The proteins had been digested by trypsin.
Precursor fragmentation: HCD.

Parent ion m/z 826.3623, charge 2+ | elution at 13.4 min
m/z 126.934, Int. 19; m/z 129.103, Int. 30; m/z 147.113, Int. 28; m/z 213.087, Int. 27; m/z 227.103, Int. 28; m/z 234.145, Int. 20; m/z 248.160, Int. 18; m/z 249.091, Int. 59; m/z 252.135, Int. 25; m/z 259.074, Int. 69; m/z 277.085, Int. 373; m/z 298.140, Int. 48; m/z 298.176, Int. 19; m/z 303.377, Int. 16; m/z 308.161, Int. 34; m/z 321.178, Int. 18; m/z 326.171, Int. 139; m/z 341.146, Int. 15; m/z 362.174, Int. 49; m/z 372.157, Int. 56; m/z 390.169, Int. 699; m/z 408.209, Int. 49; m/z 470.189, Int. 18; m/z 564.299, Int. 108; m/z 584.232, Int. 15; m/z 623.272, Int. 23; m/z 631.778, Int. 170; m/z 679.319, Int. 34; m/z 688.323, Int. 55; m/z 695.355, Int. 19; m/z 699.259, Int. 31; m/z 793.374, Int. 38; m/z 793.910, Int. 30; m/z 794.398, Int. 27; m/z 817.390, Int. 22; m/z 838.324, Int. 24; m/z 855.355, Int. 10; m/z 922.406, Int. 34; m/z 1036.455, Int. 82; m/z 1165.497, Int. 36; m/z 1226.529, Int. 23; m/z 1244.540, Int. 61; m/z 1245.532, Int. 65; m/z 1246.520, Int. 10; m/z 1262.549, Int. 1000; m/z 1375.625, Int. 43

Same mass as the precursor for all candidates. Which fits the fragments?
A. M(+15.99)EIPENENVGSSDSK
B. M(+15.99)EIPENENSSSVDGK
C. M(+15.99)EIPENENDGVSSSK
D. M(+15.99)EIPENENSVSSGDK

Option C, M(+15.99)EIPENENDGVSSSK. For the b and y ions, the match counts are 13 for A, 12 for B, 16 for C and 13 for D.

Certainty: very strong, 99%
Annotated peaks:
129.103 y1-18
147.113 y1
213.087 b2-64
227.103 internal PE
234.145 y2
249.091 a2
259.074 b2-18
277.085 b2
321.178 y3
326.171 b3-64
341.146 internal PEN
362.174 a3
372.157 b3-18
390.169 b3
408.209 y4
470.189 internal PENE
564.299 y6
584.232 internal PENEN
631.778 y12^2
679.319 y7
688.323 y13^2
699.259 internal PENEND
793.374 y8
922.406 y9
1036.455 y10
1165.497 y11
1244.540 y12-18
1245.532 y12-17
1262.549 y12
1375.625 y13